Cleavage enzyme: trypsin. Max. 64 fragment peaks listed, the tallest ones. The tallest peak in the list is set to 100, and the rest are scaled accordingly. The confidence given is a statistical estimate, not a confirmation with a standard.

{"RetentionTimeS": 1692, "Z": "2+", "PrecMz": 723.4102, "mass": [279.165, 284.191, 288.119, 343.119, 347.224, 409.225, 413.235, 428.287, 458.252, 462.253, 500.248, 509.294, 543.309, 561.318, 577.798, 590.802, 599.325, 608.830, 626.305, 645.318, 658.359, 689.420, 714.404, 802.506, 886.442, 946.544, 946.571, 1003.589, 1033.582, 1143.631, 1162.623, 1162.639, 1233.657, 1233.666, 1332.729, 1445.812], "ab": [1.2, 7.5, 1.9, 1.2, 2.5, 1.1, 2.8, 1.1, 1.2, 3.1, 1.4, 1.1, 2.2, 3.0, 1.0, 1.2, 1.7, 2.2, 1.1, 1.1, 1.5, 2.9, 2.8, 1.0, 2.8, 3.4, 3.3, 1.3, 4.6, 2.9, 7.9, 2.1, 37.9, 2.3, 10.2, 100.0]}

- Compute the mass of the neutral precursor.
  Result 1444.806 Da; calc: (m/z − 1.00728) × 2.

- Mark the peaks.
  m/z 1445.812: parent
m/z 1332.729: y13
m/z 284.191: b3
m/z 1033.582: y10
m/z 946.544: y9
m/z 462.253: y4
m/z 561.318: y5
m/z 689.420: y6
m/z 714.404: parent-H2O^2+
m/z 413.235: b4
m/z 347.224: y3
m/z 1233.666: y12
m/z 543.309: y5-H2O
m/z 608.830: y12-NH3^2+
m/z 1162.639: y11
m/z 288.119: internal AES
m/z 658.359: y13-NH3^2+
m/z 428.287: internal SLKV
m/z 626.305: b7-H2O
m/z 802.506: y7

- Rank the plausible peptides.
  * LVAESGSLKVDSLK [firm]

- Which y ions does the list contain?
  y3, y4, y5, y6, y7, y9, y10, y11, y12 and y13.